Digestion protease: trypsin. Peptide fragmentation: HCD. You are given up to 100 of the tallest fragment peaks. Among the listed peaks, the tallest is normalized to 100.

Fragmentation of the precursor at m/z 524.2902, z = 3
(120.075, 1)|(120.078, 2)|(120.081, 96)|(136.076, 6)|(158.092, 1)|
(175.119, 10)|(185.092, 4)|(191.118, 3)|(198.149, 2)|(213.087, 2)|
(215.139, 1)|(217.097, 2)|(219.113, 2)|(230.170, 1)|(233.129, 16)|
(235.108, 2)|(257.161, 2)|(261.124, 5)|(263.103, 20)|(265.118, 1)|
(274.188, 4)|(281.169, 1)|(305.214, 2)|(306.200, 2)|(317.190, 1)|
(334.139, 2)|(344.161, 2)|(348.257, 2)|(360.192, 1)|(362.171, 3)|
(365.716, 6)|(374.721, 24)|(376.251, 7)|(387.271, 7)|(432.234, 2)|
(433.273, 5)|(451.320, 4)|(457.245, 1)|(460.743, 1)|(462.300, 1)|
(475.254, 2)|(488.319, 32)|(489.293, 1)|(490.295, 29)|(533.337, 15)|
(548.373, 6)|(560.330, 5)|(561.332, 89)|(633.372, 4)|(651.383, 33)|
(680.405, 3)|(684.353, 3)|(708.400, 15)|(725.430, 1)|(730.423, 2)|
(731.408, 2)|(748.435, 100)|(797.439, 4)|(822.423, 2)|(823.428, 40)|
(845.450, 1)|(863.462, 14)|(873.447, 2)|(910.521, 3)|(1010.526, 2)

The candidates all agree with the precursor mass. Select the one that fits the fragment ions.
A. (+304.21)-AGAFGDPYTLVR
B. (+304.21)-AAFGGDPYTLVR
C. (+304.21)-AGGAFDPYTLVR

Option C. The number of matched b and y ions is 14 for A, 13 for B and 16 for C.

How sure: 0.99
Fragment matches: {"immonium F": 120.08, "immonium Y": 136.08, "y1-NH3": 158.09, "y1": 175.12, "int. DP-CO": 185.09, "int. AF-CO": 191.12, "int. DP": 213.09, "int. TL": 215.14, "int. AF": 219.11, "int. PY-CO": 233.13, "int. FD-CO": 235.11, "y2-NH3": 257.16, "int. PY": 261.12, "int. FD": 263.10, "int. YT": 265.12, "y2": 274.19, "cleaved tag": 305.21, "y5-H2O++": 317.19, "int. AFD": 334.14, "int. PYT-H2O": 344.16, "a1": 348.26, "int. PYT": 362.17, "y6-H2O++": 365.72, "y6++": 374.72, "b1": 376.25, "y3": 387.27, "y7++": 432.23, "b2": 433.27, "a3": 462.30, "int. PYTL": 475.25, "y4": 488.32, "b3": 490.30, "a4": 533.34, "b4": 561.33, "y5-H2O": 633.37, "y5": 651.38, "a5": 680.41, "b5": 708.40, "y6-H2O": 730.42, "y6-NH3": 731.41, "y6": 748.44, "b6": 823.43, "y7-H2O": 845.45, "y7": 863.46, "y8": 1010.53}